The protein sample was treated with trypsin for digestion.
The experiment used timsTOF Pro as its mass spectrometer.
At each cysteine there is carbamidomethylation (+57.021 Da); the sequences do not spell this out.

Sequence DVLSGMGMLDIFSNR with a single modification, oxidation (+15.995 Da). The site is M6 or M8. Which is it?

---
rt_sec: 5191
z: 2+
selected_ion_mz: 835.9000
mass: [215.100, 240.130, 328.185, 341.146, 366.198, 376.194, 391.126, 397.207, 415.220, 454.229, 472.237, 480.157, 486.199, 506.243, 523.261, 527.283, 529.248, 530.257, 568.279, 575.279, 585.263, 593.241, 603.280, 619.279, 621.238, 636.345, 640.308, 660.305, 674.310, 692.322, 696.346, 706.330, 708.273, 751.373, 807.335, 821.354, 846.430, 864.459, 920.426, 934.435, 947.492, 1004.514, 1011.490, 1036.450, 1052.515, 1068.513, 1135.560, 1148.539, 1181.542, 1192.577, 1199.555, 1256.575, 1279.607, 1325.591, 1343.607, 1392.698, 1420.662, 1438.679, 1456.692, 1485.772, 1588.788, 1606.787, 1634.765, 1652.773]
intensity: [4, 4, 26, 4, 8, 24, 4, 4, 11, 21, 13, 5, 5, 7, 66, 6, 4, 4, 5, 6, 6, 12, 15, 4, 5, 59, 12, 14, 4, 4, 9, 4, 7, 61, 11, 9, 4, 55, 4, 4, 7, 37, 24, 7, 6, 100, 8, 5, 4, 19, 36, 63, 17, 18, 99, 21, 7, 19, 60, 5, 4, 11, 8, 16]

Assigned site M8: DVLSGMGM(+15.99)LDIFSNR. With the modification on M8 there is a fit to b6 at 603.280, y8 at 1011.490 and y9 at 1068.513; with it on M6 there is not.

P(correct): 0.99
What each peak is: y9 = 1068.513, y12 = 1343.607, y4 = 523.261, y11 = 1256.575, y6 = 751.373, y13 = 1456.692, y5 = 636.345, y7 = 864.459, y9-CH4SO = 1004.514, y10 = 1199.555, b3 = 328.185, y3 = 376.194, y8 = 1011.490, y13-CH4SO = 1392.698, b5-H2O = 454.229, y11-CH4SO = 1192.577, y13-H2O = 1438.679, y12-H2O = 1325.591, y12-CH4SO = 1279.607, b6 = 603.280, b7 = 660.305, b5 = 472.237, b8 = 807.335, b4 = 415.220, y10-CH4SO = 1135.560, y8++ = 506.243, y8-CH4SO = 947.492, b6-H2O = 585.263, b11 = 1148.539, b9 = 920.426, b4-H2O = 397.207, b2 = 215.100, y10-H2O = 1181.542